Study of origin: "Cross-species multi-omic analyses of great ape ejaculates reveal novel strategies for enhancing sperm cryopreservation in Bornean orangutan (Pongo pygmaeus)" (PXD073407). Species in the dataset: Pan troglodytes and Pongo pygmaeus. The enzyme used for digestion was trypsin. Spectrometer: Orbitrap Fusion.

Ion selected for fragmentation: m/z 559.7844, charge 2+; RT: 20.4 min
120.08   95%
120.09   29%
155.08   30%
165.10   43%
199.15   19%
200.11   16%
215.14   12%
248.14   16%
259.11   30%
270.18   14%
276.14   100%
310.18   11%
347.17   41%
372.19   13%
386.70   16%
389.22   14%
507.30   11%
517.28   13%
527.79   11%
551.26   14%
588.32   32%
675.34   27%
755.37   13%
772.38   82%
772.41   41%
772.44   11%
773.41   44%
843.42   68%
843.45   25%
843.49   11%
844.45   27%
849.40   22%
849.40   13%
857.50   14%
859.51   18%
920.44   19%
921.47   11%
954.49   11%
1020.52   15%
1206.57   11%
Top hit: FQAPSAGANQK [high, 99%]
Modifications: none
Matched intensity: 53%
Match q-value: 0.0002
Measured neutral mass: 1117.554 Da
Residues the ladder does not order: F1-Q2, G7-A8, N9-K11
Fragment annotation:
m/z 276.14: b2
m/z 120.08: immonium F
m/z 843.42: y9
m/z 347.17: b3
m/z 772.41: y8
m/z 588.32: y6
m/z 259.11: b2-NH3
m/z 675.34: y7
m/z 200.11: int(QA)
m/z 248.14: a2
m/z 386.70: y8(2+)
m/z 389.22: y3
m/z 551.26: precursor-NH3(2+)
m/z 372.19: y3-NH3
m/z 517.28: y5
m/z 755.37: y8-NH3
m/z 954.49: y10-NH3